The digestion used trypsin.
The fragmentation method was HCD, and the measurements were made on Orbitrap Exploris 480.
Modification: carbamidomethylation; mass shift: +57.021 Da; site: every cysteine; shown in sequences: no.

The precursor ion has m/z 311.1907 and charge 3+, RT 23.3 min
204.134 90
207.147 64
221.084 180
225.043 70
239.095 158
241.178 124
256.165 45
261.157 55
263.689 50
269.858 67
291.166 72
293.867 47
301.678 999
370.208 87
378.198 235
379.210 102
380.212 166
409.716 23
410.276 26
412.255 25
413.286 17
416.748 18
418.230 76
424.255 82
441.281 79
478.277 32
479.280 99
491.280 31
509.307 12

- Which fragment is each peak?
  204.134 y2, 291.166 y3, 378.198 y4, 413.286 a4, 416.748 y8^2+, 424.255 b4-NH3, 441.281 b4, 491.280 y5

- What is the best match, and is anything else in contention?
  VKNVLSSGK
Confidence: secure, 99%

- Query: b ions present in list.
  b4.

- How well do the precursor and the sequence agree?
  Using the theoretical m/z of 311.1906, one obtains an error of +0.5 ppm.

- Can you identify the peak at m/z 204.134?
  m/z 204.134 is assigned as y2, that is, the last 2 residues (GK), charge 1+.